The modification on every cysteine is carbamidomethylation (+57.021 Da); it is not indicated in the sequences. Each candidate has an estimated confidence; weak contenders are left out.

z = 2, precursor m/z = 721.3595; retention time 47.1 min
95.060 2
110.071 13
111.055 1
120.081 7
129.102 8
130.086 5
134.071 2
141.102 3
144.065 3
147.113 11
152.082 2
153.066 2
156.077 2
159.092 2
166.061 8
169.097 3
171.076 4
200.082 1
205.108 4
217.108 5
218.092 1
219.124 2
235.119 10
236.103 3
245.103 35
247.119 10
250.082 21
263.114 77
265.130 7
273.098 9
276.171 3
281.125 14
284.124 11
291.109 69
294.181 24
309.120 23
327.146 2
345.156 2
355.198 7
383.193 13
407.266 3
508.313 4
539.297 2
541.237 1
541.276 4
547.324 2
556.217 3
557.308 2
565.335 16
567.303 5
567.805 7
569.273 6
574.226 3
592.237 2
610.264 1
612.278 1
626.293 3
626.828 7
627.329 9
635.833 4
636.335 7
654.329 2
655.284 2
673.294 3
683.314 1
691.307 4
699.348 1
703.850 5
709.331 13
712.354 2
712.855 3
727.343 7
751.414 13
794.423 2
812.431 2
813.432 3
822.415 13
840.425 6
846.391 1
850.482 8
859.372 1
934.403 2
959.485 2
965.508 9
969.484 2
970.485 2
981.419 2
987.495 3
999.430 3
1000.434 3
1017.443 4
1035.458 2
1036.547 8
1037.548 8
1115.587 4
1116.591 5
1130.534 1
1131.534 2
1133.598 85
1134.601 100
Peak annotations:
110.071,H immonium
120.081,F immonium
129.102,y(1)-H2O
130.086,y(1)-NH3
141.102,internal PA-CO
144.065,a(1)
147.113,y(1)
159.092,W immonium
169.097,internal PA
235.119,internal HP
276.171,y(2)-H2O
281.125,a(2)
284.124,internal PAD
291.109,b(2)-H2O
294.181,y(2)
309.120,b(2)
327.146,internal WGT-H2O
345.156,internal WGT
383.193,internal PADV
407.266,y(3)
508.313,y(4)
547.324,y(5)-H2O
565.335,y(5)
567.303,y(10)(2+)
567.805,y(10)(2+) isotope
569.273,internal PADVW
574.226,b(5)-H2O
592.237,b(5)
626.293,internal PADVWG
626.828,y(11)-H2O(2+)
627.329,y(11)-H2O(2+) isotope
635.833,y(11)(2+)
673.294,b(6)-H2O
691.307,b(6)
712.354,precursor-H2O(2+)
712.855,precursor-H2O(2+) isotope
751.414,y(6)
850.482,y(7)
859.372,b(7)-H2O
934.403,b(8)
965.508,y(8)
1017.443,b(9)-H2O
1035.458,b(9)
1036.547,y(9)
1037.548,y(9) isotope
1115.587,y(10)-H2O
1116.591,y(10)-H2O isotope
1130.534,b(10)-H2O
1131.534,b(10)-H2O isotope
1133.598,y(10)
1134.601,y(10) isotope
Peptide matches:
1. (+42.01)-EHPADVWGTIFK: 75%
Observed mass: 1440.704 Da

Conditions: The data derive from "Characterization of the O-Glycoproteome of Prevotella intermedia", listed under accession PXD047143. This one is from Prevotella intermedia ATCC 25611 = DSM 20706. Sample details: strain: ATCC 25611. Proteins were digested with trypsin. MS/MS acquired on Orbitrap Fusion Lumos.